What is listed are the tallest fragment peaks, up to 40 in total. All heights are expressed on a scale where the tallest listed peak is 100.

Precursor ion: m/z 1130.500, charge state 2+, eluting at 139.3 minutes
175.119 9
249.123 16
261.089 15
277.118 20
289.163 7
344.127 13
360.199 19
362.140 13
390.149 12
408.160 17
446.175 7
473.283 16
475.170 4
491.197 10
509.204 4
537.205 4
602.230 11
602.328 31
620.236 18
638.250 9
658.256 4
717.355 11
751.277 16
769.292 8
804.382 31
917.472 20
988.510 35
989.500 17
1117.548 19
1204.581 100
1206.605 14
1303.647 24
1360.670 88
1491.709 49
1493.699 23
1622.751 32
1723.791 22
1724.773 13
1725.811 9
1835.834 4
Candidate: EFMETMMGVSEALSDEIANR
Estimated confidence: 0.99
Also possible: none found
PTMs: none
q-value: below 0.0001
Interpreted peaks:
175.119 9 y1
249.123 16 a2
261.089 15 internal-ME
277.118 20 b2
289.163 7 y2
344.127 13 internal-MET-H2O
360.199 19 y3
362.140 13 internal-MET
390.149 12 b3-H2O
408.160 17 b3
446.175 7 ?
473.283 16 y4
475.170 4 ?
491.197 10 ?
509.204 4 a4
537.205 4 b4
602.230 11 ?
602.328 31 y5
620.236 18 b5-H2O
638.250 9 b5
658.256 4 ?
717.355 11 y6
751.277 16 b6-H2O
769.292 8 b6
804.382 31 y7
917.472 20 y8
988.510 35 y9
989.500 17 ?
1117.548 19 y10
1204.581 100 y11
1206.605 14 ?
1303.647 24 y12
1360.670 88 y13
1491.709 49 y14
1493.699 23 ?
1622.751 32 y15
1723.791 22 y16
1724.773 13 ?
1725.811 9 ?
1835.834 4 y17-NH3

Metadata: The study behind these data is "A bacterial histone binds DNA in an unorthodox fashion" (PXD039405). The sample: organism: Bdellovibrio bacteriovorus; material: cells; extract: whole cell extract; method: Q Exactive, HCD, 120 min gradient. Digest: trypsin. Fragmentation mode: HCD.